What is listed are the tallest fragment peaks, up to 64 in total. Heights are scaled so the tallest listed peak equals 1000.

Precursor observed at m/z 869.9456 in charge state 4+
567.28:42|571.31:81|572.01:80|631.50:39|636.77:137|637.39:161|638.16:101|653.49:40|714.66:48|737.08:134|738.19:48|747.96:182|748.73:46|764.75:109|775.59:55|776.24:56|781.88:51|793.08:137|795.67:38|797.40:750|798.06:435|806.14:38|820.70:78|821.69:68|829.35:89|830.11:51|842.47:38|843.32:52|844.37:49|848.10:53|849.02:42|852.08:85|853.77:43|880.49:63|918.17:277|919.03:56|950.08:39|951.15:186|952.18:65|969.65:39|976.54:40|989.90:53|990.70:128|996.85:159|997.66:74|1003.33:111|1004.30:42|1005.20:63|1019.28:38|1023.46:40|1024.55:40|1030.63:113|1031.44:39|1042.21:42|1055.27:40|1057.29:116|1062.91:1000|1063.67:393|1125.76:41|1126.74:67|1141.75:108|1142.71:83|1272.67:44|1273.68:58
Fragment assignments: [(631.50, "y5+"), (1126.74, "y9+"), (737.08, "y11++"), (918.17, "y24+++"), (951.15, "y25+++"), (996.85, "y26+++"), (1062.91, "y28+++"), (1024.55, "b9+"), (1003.33, "b19++"), (1030.63, "y27+++ or b27+++")]
Best match: YKPTHVLNAAGLTGRPNVDWC[Carbamidomethyl]ETHKLETIR (confidence 99%)
Mods: carbamidomethylation on C21 | Theoretical neutral mass: 3475.7783 Da | Matched intensity: 30% | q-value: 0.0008 | Protein: NAD-dependent epimerase/dehydratase (EZY22, A2PZD2) | Location: 58-87 | Organism: Chlamydomonas reinhardtii | Measured neutral mass: 3475.753 Da | Residues whose order the peaks leave open: Y1-K2, P3-T4, L7-A9, A10-D19, W20-C21, E22-K25, L26-R30

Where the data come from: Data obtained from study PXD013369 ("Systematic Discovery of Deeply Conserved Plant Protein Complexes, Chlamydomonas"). Sample: Chlamydomonas reinhardtii. Recorded for this sample: run type: fraction series; strain: UTEX 2337 (cell wall-less); material: whole cells; extract: nuclear extract (CelLytic PN kit); method: size exclusion fractionation (BioSep-SEC-s4000), Orbitrap Fusion; fraction: 34. For digestion, trypsin was used. Fragments were measured at unit resolution, so match them within 0.5 m/z.